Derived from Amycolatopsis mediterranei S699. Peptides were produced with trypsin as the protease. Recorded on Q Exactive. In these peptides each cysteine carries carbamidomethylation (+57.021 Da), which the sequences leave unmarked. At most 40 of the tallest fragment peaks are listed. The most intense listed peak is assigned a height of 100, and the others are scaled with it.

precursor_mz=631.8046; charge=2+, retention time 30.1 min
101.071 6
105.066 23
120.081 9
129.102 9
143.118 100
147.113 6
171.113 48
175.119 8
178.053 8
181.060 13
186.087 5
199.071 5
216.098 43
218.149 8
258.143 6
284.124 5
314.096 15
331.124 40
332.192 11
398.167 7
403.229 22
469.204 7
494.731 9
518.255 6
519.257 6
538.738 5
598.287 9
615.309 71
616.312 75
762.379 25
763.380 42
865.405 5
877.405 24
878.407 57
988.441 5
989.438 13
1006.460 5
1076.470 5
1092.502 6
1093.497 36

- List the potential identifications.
  AVSQDFPDANAK (0.99)

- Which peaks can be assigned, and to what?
  101.07 immonium Q; 120.08 immonium F; 129.10 y1-H2O; 143.12 a2; 147.11 y1; 171.11 b2; 186.09 internal-AN; 216.10 internal-SQ; 218.15 y2; 258.14 b3; 284.12 internal-PDA; 331.12 internal-SQD; 332.19 y3; 398.17 internal-PDAN; 403.23 y4; 469.20 internal-PDANA; 518.26 y5; 598.29 y6-NH3; 615.31 y6; 762.38 y7; 877.41 y8; 988.44 y9-NH3; 1092.50 y10